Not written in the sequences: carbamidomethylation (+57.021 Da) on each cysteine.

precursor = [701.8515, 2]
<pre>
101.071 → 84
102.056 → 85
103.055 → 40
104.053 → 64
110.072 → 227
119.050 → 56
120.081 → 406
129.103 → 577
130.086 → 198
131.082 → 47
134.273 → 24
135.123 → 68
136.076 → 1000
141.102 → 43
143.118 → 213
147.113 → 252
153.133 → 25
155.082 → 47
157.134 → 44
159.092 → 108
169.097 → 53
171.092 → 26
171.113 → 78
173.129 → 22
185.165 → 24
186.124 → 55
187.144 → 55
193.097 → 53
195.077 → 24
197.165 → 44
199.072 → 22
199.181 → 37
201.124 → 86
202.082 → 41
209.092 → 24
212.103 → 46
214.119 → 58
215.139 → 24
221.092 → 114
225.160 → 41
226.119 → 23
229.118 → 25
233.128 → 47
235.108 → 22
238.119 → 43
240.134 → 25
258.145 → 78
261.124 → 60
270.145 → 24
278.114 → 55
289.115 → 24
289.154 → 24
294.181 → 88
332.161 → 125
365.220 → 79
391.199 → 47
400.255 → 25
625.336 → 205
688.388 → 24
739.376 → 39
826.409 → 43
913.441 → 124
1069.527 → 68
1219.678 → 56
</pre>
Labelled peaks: 147.113 = y1 +K; 294.181 = y2 +F; 365.220 = y3 +A; 625.336 = y5 +PY; 739.376 = y6 +N; 826.409 = y7 +S; 913.441 = y8 +S; 1069.527 = y10 +GV; 171.113 = b2 +GL; 391.199 = b4 +YG; 129.103 = y1-H2O; 130.086 = y1-NH3; 143.118 = a2; 193.097 = int YG-CO; 202.082 = int SN; 212.103 = int NP; 221.092 = int YG; 233.128 = int PY-CO; 235.108 = int YA; 261.124 = int PY; 289.115 = int SSN; 332.161 = int PYA; 120.081 = immonium F; 136.076 = immonium Y
Putative peptide: GLYGVSSNPYAFK
Match probability: 0.99
Calculated mass: 1401.6929 Da; Mass error: -3.1 ppm; Matched intensity: 67%; Bond coverage: 10 of 12; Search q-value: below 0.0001; Protein match: Terminal uridylyltransferase 7 (Tut7, Q5BLK4); Position in protein: 68-80; Precursor neutral mass: 1401.688 Da

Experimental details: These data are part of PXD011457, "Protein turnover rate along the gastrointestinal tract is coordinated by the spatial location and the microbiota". Species: Mus musculus. Sample details: fraction: SAX fraction pH 3. Digest: trypsin. Frag. method: HCD.